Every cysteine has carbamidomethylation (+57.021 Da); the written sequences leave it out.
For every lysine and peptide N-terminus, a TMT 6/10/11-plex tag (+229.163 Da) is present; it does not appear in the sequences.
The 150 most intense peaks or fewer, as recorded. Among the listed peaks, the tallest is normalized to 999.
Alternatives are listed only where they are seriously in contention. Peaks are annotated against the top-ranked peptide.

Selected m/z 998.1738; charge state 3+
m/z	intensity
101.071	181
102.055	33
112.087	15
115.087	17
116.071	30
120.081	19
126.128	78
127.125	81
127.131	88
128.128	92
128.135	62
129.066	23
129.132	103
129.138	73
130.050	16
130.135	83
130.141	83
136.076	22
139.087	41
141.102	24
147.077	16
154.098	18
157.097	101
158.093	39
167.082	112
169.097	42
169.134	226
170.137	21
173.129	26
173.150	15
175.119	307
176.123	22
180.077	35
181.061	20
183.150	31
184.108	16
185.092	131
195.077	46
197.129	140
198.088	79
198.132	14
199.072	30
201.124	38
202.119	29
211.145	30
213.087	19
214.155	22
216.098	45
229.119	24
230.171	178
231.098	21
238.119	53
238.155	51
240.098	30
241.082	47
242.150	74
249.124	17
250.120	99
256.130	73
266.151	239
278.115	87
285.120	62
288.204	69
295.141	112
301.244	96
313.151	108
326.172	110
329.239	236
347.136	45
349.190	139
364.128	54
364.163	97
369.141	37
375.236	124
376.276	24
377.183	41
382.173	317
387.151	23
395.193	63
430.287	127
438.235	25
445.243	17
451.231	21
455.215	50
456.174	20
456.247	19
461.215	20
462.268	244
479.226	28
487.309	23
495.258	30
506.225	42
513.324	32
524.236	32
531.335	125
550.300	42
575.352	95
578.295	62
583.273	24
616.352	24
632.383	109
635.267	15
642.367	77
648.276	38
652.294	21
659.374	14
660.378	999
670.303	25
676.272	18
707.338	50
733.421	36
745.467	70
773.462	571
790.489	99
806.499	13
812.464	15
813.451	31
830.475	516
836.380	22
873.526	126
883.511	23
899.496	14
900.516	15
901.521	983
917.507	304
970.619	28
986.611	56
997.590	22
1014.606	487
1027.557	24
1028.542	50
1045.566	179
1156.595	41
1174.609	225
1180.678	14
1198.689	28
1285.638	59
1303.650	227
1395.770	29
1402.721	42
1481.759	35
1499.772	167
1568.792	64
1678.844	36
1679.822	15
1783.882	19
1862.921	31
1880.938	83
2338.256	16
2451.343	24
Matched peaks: 101.071: Q immonium | 102.055: E immonium | 112.087: R-NH3 immonium | 126.128: reporter ion | 127.125: reporter ion | 127.131: reporter ion | 128.128: reporter ion | 128.135: reporter ion | 129.132: reporter ion | 129.138: reporter ion | 130.135: reporter ion | 130.141: reporter ion | 141.102: internal PA-CO | 157.097: internal PS-CO | 158.093: y1-NH3 | 167.082: internal PS-H2O | 169.097: internal PA | 169.134: internal PV-CO | 170.137: internal PV-CO isotope | 173.129: internal SL-CO | 175.119: y1 | 176.123: y1 isotope | 183.150: internal LP-CO | 185.092: internal PS | 197.129: internal PV | 198.088: internal SQ-H2O | 198.132: internal PV isotope | 201.124: internal SL | 211.145: internal LP | 213.087: internal TE-H2O | 214.155: internal IQ-CO | 216.098: internal SQ | 229.119: internal VE | 230.171: whole tag | 231.098: internal TE | 238.119: internal SPA-H2O | 242.150: internal IQ | 256.130: internal SPA | 288.204: y2 | 295.141: internal PSQ-H2O | 301.244: a1 | 313.151: internal PSQ | 326.172: internal PVE | 329.239: b1 | 364.128: internal S[+79.9663]PV | 369.141: internal EEQ-H2O | 375.236: y3 | 387.151: internal EEQ | 430.287: b2 | 445.243: y4-NH3 | 455.215: internal PVEE | 456.247: internal PASLS | 462.268: y4 | 513.324: b3-H2O | 531.335: b3 | 575.352: y5 | 583.273: internal PVEEQ | 632.383: a4 | 642.367: b4-H2O | 660.378: b4 | 670.303: internal PVEEQS | 676.272: internal PSQS[+79.9663]PV | 733.421: y7 | 745.467: a5 | 773.462: b5 | 812.464: y8-H2O | 813.451: y8-NH3 | 830.475: y8 | 873.526: a6 | 883.511: b6-H2O | 899.496: y9-H2O | 901.521: b6 | 917.507: y9 | 986.611: a7 | 1014.606: b7 | 1027.557: y10-H2O | 1028.542: y10-NH3 | 1045.566: y10 | 1156.595: y11-H2O | 1174.609: y11 | 1180.678: b9-H2O | 1198.689: b9 | 1285.638: y12-H2O | 1303.650: y12 | 1395.770: b11-H3PO4 | 1402.721: y13 | 1481.759: y14-H2O | 1499.772: y14 | 1568.792: y15-H3PO4 | 1783.882: y17-H3PO4 | 1880.938: y18-H3PO4
Assignment: VTTEIQLPSQS[+79.9663]PVEEQSPASLSSLR (prob. 0.98)
Molecular formula: C122[13C]4H212N32[15N]O48P
Monoisotopic mass: 2991.5005 Da
Cleavages seen: 21 of 24
From protein: LIM domain only protein 7 (LMO7, Q8WWI1)
Species: Homo sapiens
Measured neutral mass: 2991.500 Da

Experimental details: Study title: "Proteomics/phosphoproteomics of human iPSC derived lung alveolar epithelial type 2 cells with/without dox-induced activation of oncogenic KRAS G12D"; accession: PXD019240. The sample was sourced from Homo sapiens. Recorded for this sample: strain: iPSC line with NKX2-1 GFP and SFTPC tdTomato reporters; material: iPSC-derived alveolar epithelial type 2 cells; genotype: doxycycline-inducible KRAS G12D in AAVS1; extract: phosphopeptide enrichment; tmt mix: doxycycline vs vehicle. Proteins were cut into peptides with trypsin. Note that the instrument was Q Exactive HF-X. The peak lists were processed by MaxQuant, which moves fragments of known charge to their 1+ m/z.